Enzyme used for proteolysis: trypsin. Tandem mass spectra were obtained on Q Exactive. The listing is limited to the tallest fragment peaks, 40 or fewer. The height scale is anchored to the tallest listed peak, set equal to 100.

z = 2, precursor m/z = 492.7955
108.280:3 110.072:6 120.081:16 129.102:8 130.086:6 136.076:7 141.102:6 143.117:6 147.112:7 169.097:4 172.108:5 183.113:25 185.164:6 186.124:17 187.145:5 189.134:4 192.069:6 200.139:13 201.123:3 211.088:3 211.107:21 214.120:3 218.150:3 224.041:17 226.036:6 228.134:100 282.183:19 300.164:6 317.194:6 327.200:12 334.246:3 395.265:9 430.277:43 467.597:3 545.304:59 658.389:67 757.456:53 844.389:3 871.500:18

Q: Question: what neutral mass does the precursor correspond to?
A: It is 983.576 Da, since (m/z − 1.00728) × 2 gives that value.

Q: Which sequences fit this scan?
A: LNVLDLQR[+14.0157] (confidence 90%)

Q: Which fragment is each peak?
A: 189.134 -> y1, 317.194 -> y2, 430.277 -> y3, 545.304 -> y4, 658.389 -> y5, 757.456 -> y6, 871.500 -> y7, 228.134 -> b2, 327.200 -> b3, 172.108 -> y1-NH3, 300.164 -> y2-NH3, 211.107 -> b2-NH3, 200.139 -> a2, 186.124 -> int(NV-CO), 214.120 -> int(NV)

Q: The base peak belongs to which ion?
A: The m/z 228.134 peak is b2, meaning the first 2 residues (LN), charge 1+.

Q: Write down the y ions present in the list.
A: y1, y2, y3, y4, y5, y6 and y7.